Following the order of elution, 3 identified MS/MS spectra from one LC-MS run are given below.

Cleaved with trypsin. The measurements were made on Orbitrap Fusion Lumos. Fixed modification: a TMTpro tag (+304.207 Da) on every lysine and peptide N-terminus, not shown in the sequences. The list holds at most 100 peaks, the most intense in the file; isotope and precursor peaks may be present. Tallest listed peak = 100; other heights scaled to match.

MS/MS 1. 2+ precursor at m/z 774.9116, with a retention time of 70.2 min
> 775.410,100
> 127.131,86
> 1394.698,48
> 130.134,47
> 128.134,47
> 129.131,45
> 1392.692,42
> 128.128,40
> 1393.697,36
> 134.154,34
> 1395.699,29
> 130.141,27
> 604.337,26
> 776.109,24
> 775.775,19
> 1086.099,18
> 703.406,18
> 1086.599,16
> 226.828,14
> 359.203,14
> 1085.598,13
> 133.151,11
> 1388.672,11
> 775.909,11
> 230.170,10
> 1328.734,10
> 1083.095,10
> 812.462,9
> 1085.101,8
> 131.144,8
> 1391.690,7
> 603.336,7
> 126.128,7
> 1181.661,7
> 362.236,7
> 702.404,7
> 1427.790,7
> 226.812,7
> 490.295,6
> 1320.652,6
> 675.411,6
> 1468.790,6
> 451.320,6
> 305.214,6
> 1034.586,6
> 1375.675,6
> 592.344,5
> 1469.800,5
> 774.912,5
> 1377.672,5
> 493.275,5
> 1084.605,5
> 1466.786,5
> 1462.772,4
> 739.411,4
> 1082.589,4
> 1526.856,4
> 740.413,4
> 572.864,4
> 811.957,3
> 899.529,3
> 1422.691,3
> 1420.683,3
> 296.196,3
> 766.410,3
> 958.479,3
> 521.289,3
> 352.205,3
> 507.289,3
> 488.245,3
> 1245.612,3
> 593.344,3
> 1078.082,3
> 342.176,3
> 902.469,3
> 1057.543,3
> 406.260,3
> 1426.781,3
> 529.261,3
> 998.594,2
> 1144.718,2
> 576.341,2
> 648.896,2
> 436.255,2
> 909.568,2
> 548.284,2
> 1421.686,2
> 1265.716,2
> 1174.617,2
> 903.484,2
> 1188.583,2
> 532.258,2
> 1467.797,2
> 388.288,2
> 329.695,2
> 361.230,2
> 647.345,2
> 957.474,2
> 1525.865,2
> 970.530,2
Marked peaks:
m/z 647.345: y6+
m/z 957.474: y8+
m/z 362.236: b1+
m/z 493.275: b2+
m/z 592.344: b3+
m/z 739.411: b4+
m/z 902.469: b5+
m/z 774.912: p++
m/z 305.214: tag ion
m/z 126.128: reporter ion
m/z 127.131: reporter ion
m/z 128.128: reporter ion
m/z 128.134: reporter ion
m/z 129.131: reporter ion
m/z 130.134: reporter ion
m/z 130.141: reporter ion
m/z 131.144: reporter ion
m/z 133.151: reporter ion
m/z 134.154: reporter ion
m/z 593.344: b3+ iso1
m/z 740.413: b4+ iso1
Top candidate: GMVFYTNLGSR
ID confidence: 0.90
Also possible: nothing close
Formula: C63[13C]7H110N16[15N]2O19S | Bonds covered: 5 of 10

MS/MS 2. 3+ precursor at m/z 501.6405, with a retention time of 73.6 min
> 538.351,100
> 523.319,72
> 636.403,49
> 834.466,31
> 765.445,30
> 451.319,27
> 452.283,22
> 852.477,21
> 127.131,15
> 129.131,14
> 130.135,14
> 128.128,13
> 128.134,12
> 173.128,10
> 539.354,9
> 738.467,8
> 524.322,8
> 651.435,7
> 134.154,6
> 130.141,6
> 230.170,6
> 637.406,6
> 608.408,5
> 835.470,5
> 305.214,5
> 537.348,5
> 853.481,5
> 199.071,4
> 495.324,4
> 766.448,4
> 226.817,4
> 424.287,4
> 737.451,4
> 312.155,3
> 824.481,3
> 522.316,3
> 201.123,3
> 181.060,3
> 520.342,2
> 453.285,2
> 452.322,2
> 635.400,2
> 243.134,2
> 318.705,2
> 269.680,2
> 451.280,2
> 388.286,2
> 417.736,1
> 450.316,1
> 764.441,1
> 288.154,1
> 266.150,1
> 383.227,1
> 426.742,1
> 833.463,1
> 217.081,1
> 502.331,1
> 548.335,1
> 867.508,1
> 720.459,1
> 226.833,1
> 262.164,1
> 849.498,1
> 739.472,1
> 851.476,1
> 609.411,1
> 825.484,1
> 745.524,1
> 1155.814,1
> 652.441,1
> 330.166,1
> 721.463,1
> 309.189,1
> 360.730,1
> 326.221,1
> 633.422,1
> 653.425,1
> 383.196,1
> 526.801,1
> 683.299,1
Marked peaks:
m/z 451.319: y1+
m/z 538.351: y2+
m/z 269.680: y2++
m/z 651.435: y3+
m/z 326.221: y3++
m/z 738.467: y4+
m/z 867.508: y5+
m/z 452.283: b1+
m/z 523.319: b2+
m/z 636.403: b3+
m/z 765.445: b4+
m/z 852.477: b5+
m/z 520.342: y2-H2O+
m/z 633.422: y3-H2O+
m/z 720.459: y4-H2O+
m/z 360.730: y4-H2O++
m/z 849.498: y5-H2O+
m/z 834.466: b5-H2O+
m/z 424.287: a1+
m/z 495.324: a2+
m/z 608.408: a3+
m/z 737.451: a4+
m/z 824.481: a5+
m/z 173.128: internal SI-CO
m/z 199.071: internal ES-H2O
m/z 201.123: internal SI
m/z 217.081: internal ES
m/z 243.134: internal LE
m/z 288.154: internal SIS
m/z 312.155: internal LES-H2O
m/z 330.166: internal LES
m/z 305.214: tag ion
m/z 127.131: reporter ion
m/z 128.128: reporter ion
m/z 128.134: reporter ion
m/z 129.131: reporter ion
m/z 130.135: reporter ion
m/z 130.141: reporter ion
m/z 134.154: reporter ion
m/z 452.322: y1+ iso1
m/z 453.285: b1+ iso1
m/z 524.322: b2+ iso1
m/z 539.354: y2+ iso1
m/z 609.411: a3+ iso1
m/z 637.406: b3+ iso1
m/z 652.441: y3+ iso1
m/z 721.463: y4-H2O+ iso1
m/z 739.472: y4+ iso1
m/z 766.448: b4+ iso1
m/z 825.484: a5+ iso1
m/z 835.470: b5-H2O+ iso1
m/z 853.481: b5+ iso1
Top candidate: FALESISK
ID confidence: 0.99
Also possible: nothing close
Formula: C57[13C]14H117N11[15N]4O19 | Bonds covered: 7 of 7

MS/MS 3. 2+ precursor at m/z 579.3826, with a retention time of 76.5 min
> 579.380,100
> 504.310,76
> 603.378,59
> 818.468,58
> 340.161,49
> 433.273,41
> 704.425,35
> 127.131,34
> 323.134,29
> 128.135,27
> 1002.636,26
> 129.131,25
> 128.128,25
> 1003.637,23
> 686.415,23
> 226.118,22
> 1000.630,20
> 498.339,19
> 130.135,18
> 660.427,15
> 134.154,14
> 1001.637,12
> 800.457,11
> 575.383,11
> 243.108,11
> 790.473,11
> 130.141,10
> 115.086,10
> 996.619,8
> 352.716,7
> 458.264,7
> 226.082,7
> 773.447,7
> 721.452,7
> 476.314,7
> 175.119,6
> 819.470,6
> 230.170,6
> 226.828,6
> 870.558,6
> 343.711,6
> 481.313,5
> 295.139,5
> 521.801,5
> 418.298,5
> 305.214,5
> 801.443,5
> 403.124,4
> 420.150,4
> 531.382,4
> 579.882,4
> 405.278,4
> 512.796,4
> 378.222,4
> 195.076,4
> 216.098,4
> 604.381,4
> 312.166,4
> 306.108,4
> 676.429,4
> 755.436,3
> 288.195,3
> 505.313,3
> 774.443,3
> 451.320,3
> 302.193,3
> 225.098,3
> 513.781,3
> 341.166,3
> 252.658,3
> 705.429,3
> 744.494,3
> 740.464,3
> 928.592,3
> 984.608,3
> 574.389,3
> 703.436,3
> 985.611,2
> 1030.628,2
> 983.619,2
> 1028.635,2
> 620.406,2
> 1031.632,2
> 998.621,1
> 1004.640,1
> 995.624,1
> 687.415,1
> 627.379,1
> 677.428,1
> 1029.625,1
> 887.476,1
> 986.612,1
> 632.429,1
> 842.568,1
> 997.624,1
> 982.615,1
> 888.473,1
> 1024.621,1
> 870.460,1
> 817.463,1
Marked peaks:
m/z 175.119: y1+
m/z 498.339: y4+
m/z 627.379: y5+
m/z 740.464: y6+
m/z 418.298: b1+
m/z 531.382: b2+
m/z 660.427: b3+
m/z 870.558: b5+
m/z 481.313: y4-NH3+
m/z 632.429: a3+
m/z 842.568: a5+
m/z 579.380: p++
m/z 305.214: tag ion
m/z 127.131: reporter ion
m/z 128.128: reporter ion
m/z 128.135: reporter ion
m/z 129.131: reporter ion
m/z 130.135: reporter ion
m/z 130.141: reporter ion
m/z 134.154: reporter ion
m/z 579.882: p++ iso1
Top candidate: LIEPLIR
ID confidence: 0.90
Also possible: nothing close
Formula: C48[13C]7H97N11[15N]2O13 | Bonds covered: 5 of 6